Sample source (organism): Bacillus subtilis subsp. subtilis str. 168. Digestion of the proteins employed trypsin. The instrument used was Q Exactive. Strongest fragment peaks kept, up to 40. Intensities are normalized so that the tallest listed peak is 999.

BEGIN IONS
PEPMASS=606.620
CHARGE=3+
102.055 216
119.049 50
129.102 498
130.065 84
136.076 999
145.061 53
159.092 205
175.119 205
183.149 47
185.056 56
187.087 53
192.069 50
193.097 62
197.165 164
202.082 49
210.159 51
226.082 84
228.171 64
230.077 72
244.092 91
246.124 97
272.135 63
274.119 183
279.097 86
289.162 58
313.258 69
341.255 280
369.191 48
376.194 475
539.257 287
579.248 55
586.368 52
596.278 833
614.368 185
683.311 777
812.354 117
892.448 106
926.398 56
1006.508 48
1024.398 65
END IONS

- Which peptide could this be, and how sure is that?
  - KVISWYDNESGYSNR: 0.99

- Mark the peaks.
  136.076	immonium Y
596.278	y5
683.311	y6
376.194	y3
539.257	y4
341.255	b3
102.055	immonium E
175.119	y1
159.092	immonium W
614.368	b5
274.119	SW internal
812.354	y7
892.448	b7
246.124	SW-CO internal
244.092	NE internal
279.097	YD internal
226.082	NE-H2O internal
230.077	DN internal
313.258	a3
1024.398	y9-NH3
228.171	b2
272.135	y2-NH3
289.162	y2
926.398	y8
579.248	y5-NH3
145.061	SG internal
586.368	a5
210.159	b2-H2O
202.082	SN internal
1006.508	b8

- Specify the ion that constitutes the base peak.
  The identity of the m/z 136.076 peak is immonium Y: the immonium ion of tyrosine.

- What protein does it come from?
  Glyceraldehyde-3-phosphate dehydrogenase 1 (gapA, P09124), residues 308 to 322.

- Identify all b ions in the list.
  b2, b3, b5, b7 and b8.